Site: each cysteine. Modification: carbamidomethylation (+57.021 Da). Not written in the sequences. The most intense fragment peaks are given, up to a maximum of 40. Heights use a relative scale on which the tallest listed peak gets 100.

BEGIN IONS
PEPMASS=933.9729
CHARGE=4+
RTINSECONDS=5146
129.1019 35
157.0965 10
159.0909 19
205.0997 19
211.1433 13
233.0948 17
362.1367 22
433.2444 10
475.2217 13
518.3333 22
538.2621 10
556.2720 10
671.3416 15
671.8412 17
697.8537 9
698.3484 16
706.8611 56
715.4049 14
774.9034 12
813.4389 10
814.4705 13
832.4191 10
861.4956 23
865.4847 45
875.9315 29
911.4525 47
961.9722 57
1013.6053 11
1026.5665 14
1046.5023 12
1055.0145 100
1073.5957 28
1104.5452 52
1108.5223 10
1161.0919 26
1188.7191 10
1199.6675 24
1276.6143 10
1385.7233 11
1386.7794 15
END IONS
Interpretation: TMELKPLNVSNNALVWTASDYADGEAKVEQLAVR
Estimated confidence: secure
Chemical formula: C163H262N44O54S
Precursor mass error: -5.5 ppm
Cleavages seen: 19 of 33
Taxon: Homo sapiens
Observed mass: 3731.862 Da
Ions assigned:
ion	m/z
Imm-W	159.09
a2	205.10
PL internal	211.14
b2	233.09
b3	362.14
b4	475.22
b12++	671.34
b12++ 13C	671.84
b13-H2O++	697.85
b13-NH3++	698.35
b13++	706.86
y6	715.40
y14++	774.90
b7	813.44
y7	814.47
y15++	832.42
y16++	875.93
y17++	911.45
y18++	961.97
y9	1013.61
b9	1026.57
y19-NH3++	1046.50
y19++	1055.01
y20++	1104.55
y21++	1161.09
y11	1199.67
y13	1385.72

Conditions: This one is from Homo sapiens. Protein digestion was performed with trypsin. Frag. method: HCD.